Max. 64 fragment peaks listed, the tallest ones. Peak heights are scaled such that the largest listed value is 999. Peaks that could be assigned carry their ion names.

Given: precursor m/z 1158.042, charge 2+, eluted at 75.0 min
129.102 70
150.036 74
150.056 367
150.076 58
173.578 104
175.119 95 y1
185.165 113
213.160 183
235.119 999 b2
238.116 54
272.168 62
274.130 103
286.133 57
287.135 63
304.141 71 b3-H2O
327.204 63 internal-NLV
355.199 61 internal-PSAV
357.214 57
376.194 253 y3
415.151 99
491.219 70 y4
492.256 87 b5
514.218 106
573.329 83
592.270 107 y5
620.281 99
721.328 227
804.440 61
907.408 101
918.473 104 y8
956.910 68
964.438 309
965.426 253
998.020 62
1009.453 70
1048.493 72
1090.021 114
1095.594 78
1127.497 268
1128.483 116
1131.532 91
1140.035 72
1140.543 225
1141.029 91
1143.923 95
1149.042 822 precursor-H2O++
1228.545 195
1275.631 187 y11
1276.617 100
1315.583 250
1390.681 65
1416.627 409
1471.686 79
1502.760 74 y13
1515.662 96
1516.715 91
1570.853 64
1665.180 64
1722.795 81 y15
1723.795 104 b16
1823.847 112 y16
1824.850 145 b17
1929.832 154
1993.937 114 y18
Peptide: HPSAVTAC[Methylthio]NLDLENLVTDSNR
Conf.: very high
Chemical formula: C94H155N29O35S2 | Cleavages seen: 11 of 20 | Protein match: Coatomer subunit gamma-1 (Copg1, Q9QZE5) | Protein positions: 318-338 | Protein's organism: Mus musculus

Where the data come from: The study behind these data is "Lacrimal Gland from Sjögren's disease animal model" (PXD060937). organism=Mus musculus. Conditions of this sample: material: lacrimal gland; strain: NOR/LtJ (NOD-derived); health: Sjögren's disease model (dry eye); time: 38 weeks of age; extract: urea lysate, S-Trap tryptic digest. Cleavage enzyme: trypsin. The mass spectrometer used was Orbitrap Fusion ETD, with HCD as the fragmentation method.